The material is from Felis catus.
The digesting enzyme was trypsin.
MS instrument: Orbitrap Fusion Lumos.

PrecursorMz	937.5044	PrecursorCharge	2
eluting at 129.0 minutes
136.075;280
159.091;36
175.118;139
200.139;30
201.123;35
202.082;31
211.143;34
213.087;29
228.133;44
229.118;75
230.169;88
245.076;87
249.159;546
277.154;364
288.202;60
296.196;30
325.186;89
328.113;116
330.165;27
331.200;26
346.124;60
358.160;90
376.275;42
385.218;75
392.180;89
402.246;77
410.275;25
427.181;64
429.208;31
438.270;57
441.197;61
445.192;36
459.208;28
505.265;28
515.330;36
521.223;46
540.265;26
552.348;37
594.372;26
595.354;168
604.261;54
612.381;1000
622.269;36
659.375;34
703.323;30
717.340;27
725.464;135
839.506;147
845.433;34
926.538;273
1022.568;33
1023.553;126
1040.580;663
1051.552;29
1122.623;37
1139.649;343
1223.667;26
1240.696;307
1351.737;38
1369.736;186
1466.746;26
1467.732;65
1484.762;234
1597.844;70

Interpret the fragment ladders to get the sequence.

Charge 2+ and m/z 937.5044 put the neutral mass of the precursor at 1872.994 Da.

y series, C-terminal end first, starting from the mass of water plus a proton (19.018):
y1 175.118: +156.100 = R
y2 288.202: +113.084 = L/I
y3 402.246: +114.044 = N
y4 515.330: +113.084 = L/I
y5 612.381: +97.051 = P
y6 725.464: +113.083 = L/I
y7 839.506: +114.042 = N
y8 926.538: +87.032 = S
y9 1040.580: +114.042 = N
y10 1139.649: +99.069 = V
y11 1240.696: +101.047 = T
y12 1369.736: +129.040 = E
y13 1484.762: +115.026 = D
y14 1597.844: +113.082 = L/I
What is left from the last y ion to MH+: 276.16 = a gap that could be L/I + Y

b ions: N-terminus first, starting mass one proton (1.007):
b2 277.154: +276.147 = a gap that could be L/I + Y
b4 505.265: +228.111 = a gap that could be D + L/I, or E + V, or M + P

Reading, N- to C-terminus: <276.147>LDETVNSNLPLNLR (unresolved stretches are given as masses). Leu and Ile weigh the same, so both are written L.

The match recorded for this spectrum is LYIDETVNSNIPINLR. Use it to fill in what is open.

276.147 Da is LY, whose residues add up to 276.147.
Whole peptide: calculated 1872.995 Da, measured 1872.994.

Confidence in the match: very high
Fragment ions: {"136.08": "immonium Y", "175.12": "y1+", "200.14": "internal NI-CO", "201.12": "internal TV", "202.08": "internal NS", "211.14": "internal IP", "228.13": "internal NI", "229.12": "internal ID", "245.08": "internal DE", "249.16": "a2+", "277.15": "b2+", "288.20": "y2+", "325.19": "internal NIP", "328.11": "internal DET-H2O", "330.17": "internal ETV", "346.12": "internal DET", "358.16": "internal IDE", "385.22": "y3-NH3+", "392.18": "internal YID", "402.25": "y3+", "429.21": "internal NSNI", "438.27": "internal NIPI", "445.19": "internal DETV", "459.21": "internal IDET", "505.27": "b4+", "515.33": "y4+", "521.22": "internal YIDE", "595.35": "y5-NH3+", "612.38": "y5+", "717.34": "b6-H2O+", "725.46": "y6+", "839.51": "y7+", "926.54": "y8+", "1022.57": "y9-H2O+", "1023.55": "y9-NH3+", "1040.58": "y9+", "1122.62": "y10-NH3+", "1139.65": "y10+", "1223.67": "y11-NH3+", "1240.70": "y11+", "1351.74": "y12-H2O+", "1369.74": "y12+", "1466.75": "y13-H2O+", "1467.73": "y13-NH3+", "1484.76": "y13+", "1597.84": "y14+"}